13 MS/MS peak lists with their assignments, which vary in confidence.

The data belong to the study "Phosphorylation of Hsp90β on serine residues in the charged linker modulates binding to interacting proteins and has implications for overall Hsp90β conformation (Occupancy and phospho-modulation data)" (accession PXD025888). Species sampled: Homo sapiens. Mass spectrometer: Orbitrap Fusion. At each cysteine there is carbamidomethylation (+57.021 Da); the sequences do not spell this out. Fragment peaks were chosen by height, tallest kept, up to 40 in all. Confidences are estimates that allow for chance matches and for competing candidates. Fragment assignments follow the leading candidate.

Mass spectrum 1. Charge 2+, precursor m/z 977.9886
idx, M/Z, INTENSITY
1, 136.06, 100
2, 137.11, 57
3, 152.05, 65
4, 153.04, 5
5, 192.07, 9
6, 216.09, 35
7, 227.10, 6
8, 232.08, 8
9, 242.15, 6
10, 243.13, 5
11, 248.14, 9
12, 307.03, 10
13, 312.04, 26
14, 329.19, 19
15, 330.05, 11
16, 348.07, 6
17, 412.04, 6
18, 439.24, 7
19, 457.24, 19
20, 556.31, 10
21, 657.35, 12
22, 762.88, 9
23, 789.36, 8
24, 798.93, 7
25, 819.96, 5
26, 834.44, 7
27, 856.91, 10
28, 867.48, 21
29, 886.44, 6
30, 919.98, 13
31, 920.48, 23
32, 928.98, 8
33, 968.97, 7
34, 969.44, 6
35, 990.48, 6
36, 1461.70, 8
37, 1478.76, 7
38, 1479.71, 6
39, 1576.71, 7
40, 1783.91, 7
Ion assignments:
| m/z | ion |
|---|---|
| 242.15 | y2 +SK[Label:13C(6)15N(2)] |
| 329.19 | y3 +S |
| 457.24 | y4 +Q |
| 556.31 | y5 +V |
| 657.35 | y6 +T |
| 867.48 | y8 +PI |
| 1479.71 | y13 |
| 1576.71 | y14 +P |
| 856.91 | y15++ +K[Label:13C(6)15N(2)] |
| 243.13 | b2 +LE |
| 834.44 | b7 |
| 137.11 | y1-H2O |
| 439.24 | y4-H2O |
| 1478.76 | y14-H3PO4 |
| 990.48 | b9-H3PO4 |
| 928.98 | prec-H3PO4++ |
| 968.97 | prec-H2O++ |
| 969.44 | prec-NH3++ |
Matches:
#1 LEK[Label:13C(6)15N(2)]PETQSS[Phospho]PITVQSSK[Label:13C(6)15N(2)] [80%]
#2 LEK[Label:13C(6)15N(2)]PETQS[Phospho]SPITVQSSK[Label:13C(6)15N(2)] [20%]
The doubt is over which residue is modified.
Source protein: Integrator complex subunit 12 (INTS12, Q96CB8)

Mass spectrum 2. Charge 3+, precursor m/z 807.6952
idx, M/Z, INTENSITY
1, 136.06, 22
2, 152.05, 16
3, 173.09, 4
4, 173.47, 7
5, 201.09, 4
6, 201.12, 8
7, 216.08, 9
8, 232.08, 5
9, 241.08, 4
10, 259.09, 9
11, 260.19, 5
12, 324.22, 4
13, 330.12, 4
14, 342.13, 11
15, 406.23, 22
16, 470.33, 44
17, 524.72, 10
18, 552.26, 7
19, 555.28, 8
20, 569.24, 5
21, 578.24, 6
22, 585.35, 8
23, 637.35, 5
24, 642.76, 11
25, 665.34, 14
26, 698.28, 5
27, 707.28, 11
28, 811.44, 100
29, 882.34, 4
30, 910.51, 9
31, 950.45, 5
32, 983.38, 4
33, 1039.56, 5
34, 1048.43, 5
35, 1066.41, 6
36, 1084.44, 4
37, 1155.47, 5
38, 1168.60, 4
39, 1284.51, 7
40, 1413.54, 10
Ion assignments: no assignments
Matches: not identified

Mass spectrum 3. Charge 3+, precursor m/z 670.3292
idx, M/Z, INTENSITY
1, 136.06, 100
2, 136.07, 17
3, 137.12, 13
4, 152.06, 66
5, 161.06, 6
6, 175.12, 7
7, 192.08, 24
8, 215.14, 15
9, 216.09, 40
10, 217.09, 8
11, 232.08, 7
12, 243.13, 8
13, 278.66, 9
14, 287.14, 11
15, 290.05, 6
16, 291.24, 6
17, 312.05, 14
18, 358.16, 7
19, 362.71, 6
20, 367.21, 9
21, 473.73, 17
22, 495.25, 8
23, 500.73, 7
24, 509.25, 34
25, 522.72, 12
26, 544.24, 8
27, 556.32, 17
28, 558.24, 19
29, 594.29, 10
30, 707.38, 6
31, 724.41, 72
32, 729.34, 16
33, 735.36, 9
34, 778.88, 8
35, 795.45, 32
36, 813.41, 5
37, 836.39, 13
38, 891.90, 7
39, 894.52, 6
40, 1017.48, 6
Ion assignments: no assignments
Matches: none found

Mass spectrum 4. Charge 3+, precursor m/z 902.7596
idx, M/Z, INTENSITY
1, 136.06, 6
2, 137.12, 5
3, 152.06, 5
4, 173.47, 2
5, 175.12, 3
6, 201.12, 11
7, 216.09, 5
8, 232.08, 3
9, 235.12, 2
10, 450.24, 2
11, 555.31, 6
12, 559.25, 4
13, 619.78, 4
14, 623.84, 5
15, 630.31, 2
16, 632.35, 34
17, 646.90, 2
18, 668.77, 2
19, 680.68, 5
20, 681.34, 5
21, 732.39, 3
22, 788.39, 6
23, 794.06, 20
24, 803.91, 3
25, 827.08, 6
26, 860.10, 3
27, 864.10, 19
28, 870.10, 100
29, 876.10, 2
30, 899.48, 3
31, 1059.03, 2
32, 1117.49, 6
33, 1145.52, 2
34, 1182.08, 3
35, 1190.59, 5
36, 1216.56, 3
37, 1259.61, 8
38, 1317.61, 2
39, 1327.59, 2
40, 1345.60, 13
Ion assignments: no assignments
Matches: none found

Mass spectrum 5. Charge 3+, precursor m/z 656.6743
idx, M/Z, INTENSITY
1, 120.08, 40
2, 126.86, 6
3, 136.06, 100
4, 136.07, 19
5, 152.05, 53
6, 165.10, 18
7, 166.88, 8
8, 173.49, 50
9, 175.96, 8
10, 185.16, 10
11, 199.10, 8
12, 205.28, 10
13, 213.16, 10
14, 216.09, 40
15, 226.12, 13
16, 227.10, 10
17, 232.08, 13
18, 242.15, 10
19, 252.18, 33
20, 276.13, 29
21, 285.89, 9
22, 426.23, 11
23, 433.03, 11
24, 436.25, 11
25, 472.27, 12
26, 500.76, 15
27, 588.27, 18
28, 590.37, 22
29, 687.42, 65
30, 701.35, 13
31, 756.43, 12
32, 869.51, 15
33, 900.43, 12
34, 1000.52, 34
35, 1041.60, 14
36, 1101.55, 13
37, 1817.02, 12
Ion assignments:
| m/z | ion |
|---|---|
| 252.18 | y2 +PK[Label:13C(6)15N(2)] |
| 590.37 | y5 +PLQ |
| 687.42 | y6 +P |
| 276.13 | b2 +FQ |
| 588.27 | b5 +SPQ |
| 701.35 | b6 +I |
| 900.43 | b8 +QA |
| 756.43 | y7-H3PO4 |
| 869.51 | y8-H3PO4 |
| 1041.60 | y10-H3PO4 |
| 426.23 | internal SPQI |
| 436.25 | internal PPLQ |
| 120.08 | imm. F |
Matches:
#1 FQSPQIQATIS[Phospho]PPLQPK[Label:13C(6)15N(2)] [98%]
Mods: phosphorylation on S11 and a heavy SILAC label on K17; Error: +0.1 ppm; Backbone bonds with an ion: 7 of 16; Source protein: ATP-dependent RNA helicase DHX29 (DHX29, Q7Z478); Residues the ladder does not order: F1-Q2, S3-Q5, Q7-A8, T9-S11, P13-Q15, P16-K17

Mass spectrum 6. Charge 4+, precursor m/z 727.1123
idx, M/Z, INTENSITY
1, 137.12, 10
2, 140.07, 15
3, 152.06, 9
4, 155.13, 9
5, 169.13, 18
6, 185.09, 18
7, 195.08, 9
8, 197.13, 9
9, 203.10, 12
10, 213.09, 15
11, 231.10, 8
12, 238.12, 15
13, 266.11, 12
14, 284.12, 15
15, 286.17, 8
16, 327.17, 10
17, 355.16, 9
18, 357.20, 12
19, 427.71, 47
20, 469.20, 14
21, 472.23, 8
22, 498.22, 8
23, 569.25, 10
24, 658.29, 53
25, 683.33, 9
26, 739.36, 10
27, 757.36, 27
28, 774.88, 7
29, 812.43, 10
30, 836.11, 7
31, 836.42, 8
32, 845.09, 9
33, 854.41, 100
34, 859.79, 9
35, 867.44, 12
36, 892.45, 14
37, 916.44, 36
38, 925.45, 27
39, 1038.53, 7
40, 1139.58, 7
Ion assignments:
| m/z | ion |
|---|---|
| 155.13 | y1 +K[Label:13C(6)15N(2)] |
| 286.17 | y2 +M |
| 357.20 | y3 +A |
| 472.23 | y4 +D |
| 658.29 | y6 +GE |
| 757.36 | y7 +V |
| 854.41 | y8 +P |
| 427.71 | y8++ |
| 925.45 | y9 +A |
| 1038.53 | y10 +L |
| 1139.58 | y11 +T |
| 845.09 | y23+++ |
| 892.45 | y25+++ +AA |
| 231.10 | b2 +ET |
| 137.12 | y1-H2O |
| 739.36 | y7-H2O |
| 213.09 | b2-H2O |
| 284.12 | b3-H2O |
| 355.16 | b4-H2O |
| 469.20 | b6-H2O |
| 683.33 | b8-H2O |
| 203.10 | a2 |
| 169.13 | internal PV-CO |
| 197.13 | internal PV |
| 327.17 | internal PQT |
| 498.22 | internal PVGED |
| 569.25 | internal PVGEDA |
Matches:
#1 ETAAGGLTLK[Label:13C(6)15N(2)]EER[Label:13C(6)15N(4)]S[Phospho]PQTLAPVGEDAMK[Label:13C(6)15N(2)] [80%]
#2 ETAAGGLT[Phospho]LK[Label:13C(6)15N(2)]EER[Label:13C(6)15N(4)]SPQTLAPVGEDAMK[Label:13C(6)15N(2)] [5%]
The doubt is over which residue is modified.
Source protein: Symplekin (SYMPK, Q92797)

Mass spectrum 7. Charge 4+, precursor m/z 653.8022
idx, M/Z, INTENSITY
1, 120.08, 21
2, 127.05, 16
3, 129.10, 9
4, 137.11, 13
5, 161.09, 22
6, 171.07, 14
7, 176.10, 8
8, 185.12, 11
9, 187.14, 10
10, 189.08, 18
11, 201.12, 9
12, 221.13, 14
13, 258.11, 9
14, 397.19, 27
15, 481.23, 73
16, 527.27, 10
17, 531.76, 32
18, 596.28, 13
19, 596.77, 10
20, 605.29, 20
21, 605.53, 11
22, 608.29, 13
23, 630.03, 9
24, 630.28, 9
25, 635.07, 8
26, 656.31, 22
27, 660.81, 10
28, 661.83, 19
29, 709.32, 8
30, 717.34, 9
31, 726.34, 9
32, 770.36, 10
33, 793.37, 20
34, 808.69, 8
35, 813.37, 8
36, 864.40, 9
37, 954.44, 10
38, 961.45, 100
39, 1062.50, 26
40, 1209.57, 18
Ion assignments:
| m/z | ion |
|---|---|
| 185.12 | y1 +R[Label:13C(6)15N(4)] |
| 527.27 | y4 +ENV |
| 656.31 | y5 +E |
| 793.37 | y6 +H |
| 397.19 | y6++ |
| 864.40 | y7 +A |
| 961.45 | y8 +P |
| 481.23 | y8++ |
| 1062.50 | y9 +T |
| 531.76 | y9++ |
| 1209.57 | y10 +F |
| 605.29 | y10++ |
| 661.83 | y11++ +I |
| 726.34 | y12++ +E |
| 813.37 | y14++ +SS |
| 808.69 | y21+++ |
| 189.08 | b2 +TS |
| 596.28 | y10-H2O++ |
| 717.34 | y12-H2O++ |
| 171.07 | b2-H2O |
| 258.11 | b3-H3PO4 |
| 608.29 | b6-H3PO4 |
| 596.77 | b12-H3PO4++ |
| 161.09 | a2 |
| 120.08 | imm. F |
Matches:
#1 TSS[Phospho]PR[Label:13C(6)15N(4)]SPPSSSEIFTPAHEENVR[Label:13C(6)15N(4)] [50%]
#2 TSSPR[Label:13C(6)15N(4)]S[Phospho]PPSSSEIFTPAHEENVR[Label:13C(6)15N(4)] [35%]
The doubt is over which residue is modified.
Source protein: Mapk-regulated corepressor-interacting protein 1 (MCRIP1, C9JLW8)

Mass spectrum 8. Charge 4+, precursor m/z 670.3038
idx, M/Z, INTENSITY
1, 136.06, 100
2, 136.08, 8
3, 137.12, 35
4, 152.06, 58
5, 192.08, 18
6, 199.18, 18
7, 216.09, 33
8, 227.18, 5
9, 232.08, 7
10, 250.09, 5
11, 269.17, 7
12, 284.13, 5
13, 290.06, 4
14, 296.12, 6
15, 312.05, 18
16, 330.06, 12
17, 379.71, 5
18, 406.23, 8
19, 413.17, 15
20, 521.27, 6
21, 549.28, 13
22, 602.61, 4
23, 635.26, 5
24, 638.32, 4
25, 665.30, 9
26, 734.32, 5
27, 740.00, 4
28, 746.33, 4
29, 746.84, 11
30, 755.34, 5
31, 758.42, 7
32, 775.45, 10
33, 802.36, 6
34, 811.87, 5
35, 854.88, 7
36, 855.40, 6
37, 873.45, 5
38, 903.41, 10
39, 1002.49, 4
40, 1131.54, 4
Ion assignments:
| m/z | ion |
|---|---|
| 269.17 | y2 +NK[Label:13C(6)15N(2)] |
| 406.23 | y3 +H |
| 521.27 | y4 +D |
| 758.42 | y6 +TK[Label:13C(6)15N(2)] |
| 379.71 | y6++ |
| 873.45 | y7 +D |
| 1002.49 | y8 +E |
| 1131.54 | y9 +E |
| 635.26 | y15+++ |
| 227.18 | b2 +LL |
| 775.45 | b7 |
| 903.41 | b15++ |
| 137.12 | y1-H2O |
| 665.30 | y11-H3PO4++ |
| 746.84 | y12-H3PO4++ |
| 854.88 | y14-H3PO4++ |
| 199.18 | a2 |
| 284.13 | internal PGE |
| 413.17 | internal PGEE |
| 136.08 | imm. Y |
Matches:
#1 LLK[Label:13C(6)15N(2)]PGEEPSEYT[Phospho]DEEDTK[Label:13C(6)15N(2)]DHNK[Label:13C(6)15N(2)] [85%]
#2 LLK[Label:13C(6)15N(2)]PGEEPS[Phospho]EYTDEEDTK[Label:13C(6)15N(2)]DHNK[Label:13C(6)15N(2)] [10%]
The doubt is over which residue is modified.
Mods: a heavy SILAC label on K3, phosphorylation on T12, a heavy SILAC label on K18 and a heavy SILAC label on K22; Error: +0.1 ppm; Backbone bonds with an ion: 9 of 21; Source protein: Membrane-associated progesterone receptor component 2 (PGRMC2, O15173); Residues the ladder does not order: K3-E7, P8-D13, T17-K18, N21-K22

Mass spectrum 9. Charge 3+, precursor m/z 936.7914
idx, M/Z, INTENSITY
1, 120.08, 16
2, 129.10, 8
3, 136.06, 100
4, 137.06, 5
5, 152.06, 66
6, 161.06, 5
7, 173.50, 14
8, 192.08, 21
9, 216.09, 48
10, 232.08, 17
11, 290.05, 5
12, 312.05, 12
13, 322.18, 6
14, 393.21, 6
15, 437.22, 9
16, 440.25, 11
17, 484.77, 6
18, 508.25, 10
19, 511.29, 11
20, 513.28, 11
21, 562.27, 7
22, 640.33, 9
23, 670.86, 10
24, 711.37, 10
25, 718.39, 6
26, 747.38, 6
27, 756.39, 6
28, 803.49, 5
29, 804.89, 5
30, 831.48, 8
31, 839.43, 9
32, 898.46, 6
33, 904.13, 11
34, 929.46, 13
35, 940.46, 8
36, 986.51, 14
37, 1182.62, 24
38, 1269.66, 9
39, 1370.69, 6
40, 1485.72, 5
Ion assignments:
| m/z | ion |
|---|---|
| 440.25 | y4 |
| 511.29 | y5 +A |
| 640.33 | y6 +E |
| 711.37 | y7 +A |
| 839.43 | y8 +Q |
| 986.51 | y9 +F |
| 1182.62 | y11 +PV |
| 1269.66 | y12 +S |
| 1370.69 | y13 +T |
| 1485.72 | y14 +D |
| 940.46 | y18++ |
| 929.46 | b8 |
| 562.27 | b10++ +HG |
| 437.22 | b4-H3PO4 |
| 508.25 | b5-H3PO4 |
| 718.39 | b7-H3PO4 |
| 831.48 | b8-H3PO4 |
| 484.77 | b9-H3PO4++ |
| 513.28 | b10-H3PO4++ |
| 670.86 | b13-H3PO4++ |
| 804.89 | b15-H2O++ |
| 904.13 | prec-H3PO4+++ |
| 120.08 | imm. F |
Matches:
#1 R[Label:13C(6)15N(4)]SNS[Phospho]APLIHGLSDTSPVFQAEAPSAR[Label:13C(6)15N(4)] [60%]
#2 R[Label:13C(6)15N(4)]S[Phospho]NSAPLIHGLSDTSPVFQAEAPSAR[Label:13C(6)15N(4)] [40%]
The doubt is over which residue is modified.
Source protein: PPP2R1A-PPP2R2A-interacting phosphatase regulator 1 (PABIR1, Q96E09)

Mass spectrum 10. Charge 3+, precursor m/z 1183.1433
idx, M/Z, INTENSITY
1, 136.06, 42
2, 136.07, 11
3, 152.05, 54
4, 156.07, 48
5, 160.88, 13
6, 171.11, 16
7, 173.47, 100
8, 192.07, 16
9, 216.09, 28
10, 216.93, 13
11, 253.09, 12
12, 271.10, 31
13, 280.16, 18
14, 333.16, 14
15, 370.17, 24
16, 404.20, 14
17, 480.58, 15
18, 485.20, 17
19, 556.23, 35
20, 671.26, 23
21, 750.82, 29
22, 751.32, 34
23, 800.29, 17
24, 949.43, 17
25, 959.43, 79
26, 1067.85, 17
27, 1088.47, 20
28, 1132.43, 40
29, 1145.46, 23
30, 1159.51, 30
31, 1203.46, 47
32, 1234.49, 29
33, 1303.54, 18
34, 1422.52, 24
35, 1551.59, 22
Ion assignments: no assignments
Matches: no confident match

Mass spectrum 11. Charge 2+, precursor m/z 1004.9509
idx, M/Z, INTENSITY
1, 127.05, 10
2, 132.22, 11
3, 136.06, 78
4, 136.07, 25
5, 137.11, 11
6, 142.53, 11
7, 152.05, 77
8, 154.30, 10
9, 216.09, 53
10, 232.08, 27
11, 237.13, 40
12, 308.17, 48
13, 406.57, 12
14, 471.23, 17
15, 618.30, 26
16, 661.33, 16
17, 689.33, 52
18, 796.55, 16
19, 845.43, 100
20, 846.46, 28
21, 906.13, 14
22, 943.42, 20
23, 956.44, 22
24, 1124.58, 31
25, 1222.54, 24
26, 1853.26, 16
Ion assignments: no assignments
Matches: no reliable match

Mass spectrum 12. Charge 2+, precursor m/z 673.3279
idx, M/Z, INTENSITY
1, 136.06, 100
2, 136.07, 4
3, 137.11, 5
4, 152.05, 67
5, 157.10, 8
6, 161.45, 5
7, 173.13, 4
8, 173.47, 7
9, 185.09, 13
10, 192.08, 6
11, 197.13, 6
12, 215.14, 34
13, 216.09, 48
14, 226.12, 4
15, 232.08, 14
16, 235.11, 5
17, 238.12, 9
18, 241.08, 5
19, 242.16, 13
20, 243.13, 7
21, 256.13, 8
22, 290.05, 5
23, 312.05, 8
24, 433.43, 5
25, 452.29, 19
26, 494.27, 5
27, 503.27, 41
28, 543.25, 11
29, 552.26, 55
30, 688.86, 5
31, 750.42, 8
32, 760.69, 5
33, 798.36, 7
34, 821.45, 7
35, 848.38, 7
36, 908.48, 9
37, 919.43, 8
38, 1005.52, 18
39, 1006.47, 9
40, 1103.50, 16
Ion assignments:
| m/z | ion |
|---|---|
| 242.16 | y2 +SK[Label:13C(6)15N(2)] |
| 452.29 | y4 +PI |
| 848.38 | y7 +TQS[Phospho] |
| 919.43 | y8 +A |
| 1006.47 | y9 +S |
| 1103.50 | y10 +P |
| 552.26 | y10++ |
| 243.13 | b2 +EI |
| 137.11 | y1-H2O |
| 750.42 | y7-H3PO4 |
| 821.45 | y8-H3PO4 |
| 908.48 | y9-H3PO4 |
| 1005.52 | y10-H3PO4 |
| 503.27 | y10-H3PO4++ |
| 543.25 | y10-H2O++ |
| 215.14 | a2 |
| 157.10 | internal PS-CO |
| 185.09 | internal PS |
| 238.12 | internal PSA-H2O |
| 256.13 | internal PSA |
Matches:
#1 EIPSATQS[Phospho]PISK[Label:13C(6)15N(2)] [85%]
#2 EIPSAT[Phospho]QSPISK[Label:13C(6)15N(2)] [15%]
The doubt is over which residue is modified.
Mods: phosphorylation on S8 and a heavy SILAC label on K12; Error: -0.4 ppm; Backbone bonds with an ion: 6 of 11; Source protein: Myb-binding protein 1A (MYBBP1A, Q9BQG0); Residues the ladder does not order: E1-I2, T6-S8, P9-I10, S11-K12

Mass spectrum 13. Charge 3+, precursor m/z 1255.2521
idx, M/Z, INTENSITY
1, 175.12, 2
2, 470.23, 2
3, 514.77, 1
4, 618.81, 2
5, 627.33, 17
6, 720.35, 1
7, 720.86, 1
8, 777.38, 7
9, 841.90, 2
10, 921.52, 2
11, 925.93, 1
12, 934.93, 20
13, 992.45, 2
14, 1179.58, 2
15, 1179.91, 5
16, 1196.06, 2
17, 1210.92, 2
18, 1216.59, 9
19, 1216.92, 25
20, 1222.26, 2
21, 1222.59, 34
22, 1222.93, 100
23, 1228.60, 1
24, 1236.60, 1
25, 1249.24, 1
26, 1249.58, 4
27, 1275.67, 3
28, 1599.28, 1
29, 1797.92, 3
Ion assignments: no assignments
Matches: unidentified